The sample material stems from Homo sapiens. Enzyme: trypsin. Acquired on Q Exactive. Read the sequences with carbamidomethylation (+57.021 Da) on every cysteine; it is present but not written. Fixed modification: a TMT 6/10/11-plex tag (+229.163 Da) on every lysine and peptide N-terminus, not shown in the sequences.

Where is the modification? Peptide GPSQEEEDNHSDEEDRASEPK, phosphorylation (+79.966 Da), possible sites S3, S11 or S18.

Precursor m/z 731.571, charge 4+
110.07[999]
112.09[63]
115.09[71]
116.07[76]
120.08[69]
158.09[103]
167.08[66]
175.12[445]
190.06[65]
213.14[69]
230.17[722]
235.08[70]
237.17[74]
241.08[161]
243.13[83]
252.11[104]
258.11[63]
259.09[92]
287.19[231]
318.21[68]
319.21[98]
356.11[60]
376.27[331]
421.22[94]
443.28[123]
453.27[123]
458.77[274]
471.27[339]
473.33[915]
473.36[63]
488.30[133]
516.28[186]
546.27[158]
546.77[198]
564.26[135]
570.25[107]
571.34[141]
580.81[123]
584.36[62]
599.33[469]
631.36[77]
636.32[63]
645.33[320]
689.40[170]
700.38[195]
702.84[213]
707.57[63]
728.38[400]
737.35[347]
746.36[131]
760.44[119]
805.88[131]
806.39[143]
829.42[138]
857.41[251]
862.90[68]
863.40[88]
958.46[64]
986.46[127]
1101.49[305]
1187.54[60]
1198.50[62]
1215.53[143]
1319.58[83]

The answer is S11, corresponding to GPSQEEEDNHS[+79.9663]DEEDRASEPK. Fits S11, not S18: y6 2+ at 458.77, y9 2+ at 645.33 and y10 2+ at 702.84. Ion(s) b3 at 471.27, b4 at 599.33 and b5 at 728.38: match for S11, no match for S3.

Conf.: 99%
Peak identities: y1 at 376.27, y2 at 473.33, y2 2+ at 237.17, y4 at 689.40, y5 at 760.44, y6 2+ at 458.77, y7 2+ at 516.28, y8 2+ at 580.81, y9 2+ at 645.33, y10 2+ at 702.84, y12 3+ at 570.25, b1 at 287.19, b3 at 471.27, b4 at 599.33, b5 at 728.38, b6 at 857.41, b7 at 986.46, b8 at 1101.49, b9 at 1215.53, y3-H2O at 584.36, y9-H2O 2+ at 636.32, y11-H3PO4 2+ at 737.35, y12-H3PO4 2+ at 805.88, y13-H3PO4 2+ at 862.90, b3-H2O at 453.27, b9-NH3 at 1198.50, a3 at 443.28, a4 at 571.34, a5 at 700.38, a6 at 829.42, a7 at 958.46, a9 at 1187.54, EE-H2O internal at 241.08, NH internal at 252.11, QE internal at 258.11, EE internal at 259.09, imm. H at 110.07, imm. R-NH3 at 112.09, intact tag at 230.17, y12-H3PO4 2+ isotope at 806.39, y13-H3PO4 2+ isotope at 863.40